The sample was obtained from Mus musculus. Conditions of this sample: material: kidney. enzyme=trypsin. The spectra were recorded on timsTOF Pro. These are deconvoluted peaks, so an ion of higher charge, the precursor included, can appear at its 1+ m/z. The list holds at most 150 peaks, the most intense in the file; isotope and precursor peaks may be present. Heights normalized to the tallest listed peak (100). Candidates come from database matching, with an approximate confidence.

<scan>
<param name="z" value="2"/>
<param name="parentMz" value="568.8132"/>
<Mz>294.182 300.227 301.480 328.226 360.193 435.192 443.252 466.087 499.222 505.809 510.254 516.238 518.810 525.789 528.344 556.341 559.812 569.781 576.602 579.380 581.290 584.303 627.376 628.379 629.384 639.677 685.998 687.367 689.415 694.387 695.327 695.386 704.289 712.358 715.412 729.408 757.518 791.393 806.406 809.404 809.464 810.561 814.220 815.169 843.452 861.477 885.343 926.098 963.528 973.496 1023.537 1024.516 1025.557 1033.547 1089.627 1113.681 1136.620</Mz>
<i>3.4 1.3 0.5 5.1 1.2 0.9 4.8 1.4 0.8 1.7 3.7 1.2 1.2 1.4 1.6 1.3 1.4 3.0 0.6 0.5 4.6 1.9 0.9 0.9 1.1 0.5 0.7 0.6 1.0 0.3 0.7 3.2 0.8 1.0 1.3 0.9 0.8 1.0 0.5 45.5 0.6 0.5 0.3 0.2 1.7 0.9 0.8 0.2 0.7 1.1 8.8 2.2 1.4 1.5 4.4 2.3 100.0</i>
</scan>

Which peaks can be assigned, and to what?
294.182	y2
510.254	y4
581.290	y5
694.387	y6
809.404	y7
1023.537	y8
328.226	b2
443.252	b3
556.341	b4
627.376	b5
843.452	b7
791.393	y7-H2O
973.496	b8-NH3
300.227	a2
559.812	precursor-H2O^2
1136.620	precursor
435.192	internal ASEF

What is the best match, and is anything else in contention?
LK(hib)DIASEFK
Assignment confidence: strong, 90%

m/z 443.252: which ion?
The peak at m/z 443.252 is assigned to b3, which represents the first 3 residues (LKD), charge 1+.

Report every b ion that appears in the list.
b2, b3, b4, b5 and b7.

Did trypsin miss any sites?
None were missed.

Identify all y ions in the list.
y2, y4, y5, y6, y7 and y8.